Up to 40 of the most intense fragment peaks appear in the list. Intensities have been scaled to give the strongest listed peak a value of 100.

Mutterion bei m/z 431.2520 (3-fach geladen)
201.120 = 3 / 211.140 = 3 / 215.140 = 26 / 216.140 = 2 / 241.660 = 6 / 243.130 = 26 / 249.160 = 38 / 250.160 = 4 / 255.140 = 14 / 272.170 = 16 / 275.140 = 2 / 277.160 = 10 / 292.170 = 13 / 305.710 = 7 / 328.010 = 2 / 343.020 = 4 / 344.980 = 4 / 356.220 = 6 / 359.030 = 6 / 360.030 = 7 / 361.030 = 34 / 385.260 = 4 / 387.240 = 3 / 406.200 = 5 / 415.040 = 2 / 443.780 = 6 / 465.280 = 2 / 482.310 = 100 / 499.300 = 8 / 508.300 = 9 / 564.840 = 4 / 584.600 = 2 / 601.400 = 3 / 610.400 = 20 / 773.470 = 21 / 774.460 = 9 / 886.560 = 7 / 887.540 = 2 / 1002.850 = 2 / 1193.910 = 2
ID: YLELYKPLPR
ID confidence: very strong, 99%
Elemental formula: C63H98N14O15; Mass error: +0.4 ppm; Intensity explained: 61%; Bond coverage: 8 of 9; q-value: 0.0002; Source protein: Peroxisomal multifunctional enzyme type 2 (Hsd17b4, P97852); Location: 409-418; Observed mass: 1290.734 Da; Residues whose order the peaks leave open: P9-R10
Ion assignments: 241.660 is y4 2+ | 249.160 is a2 | 272.170 is y2 | 277.160 is b2 | 305.710 is y5 2+ | 356.220 is internal LEL | 385.260 is y3 | 387.240 is y6 2+ | 406.200 is b3 | 443.780 is y7 2+ | 465.280 is y4-NH3 | 482.310 is y4 | 499.300 is y8-H2O 2+ | 508.300 is y8 2+ | 564.840 is y9 2+ | 610.400 is y5 | 773.470 is y6 | 886.560 is y7

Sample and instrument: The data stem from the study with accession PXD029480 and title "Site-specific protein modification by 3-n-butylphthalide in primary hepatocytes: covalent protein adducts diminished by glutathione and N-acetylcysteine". Sample origin: Rattus norvegicus. Enzymatic digestion was performed using trypsin. Note that the instrument was Q Exactive HF-X.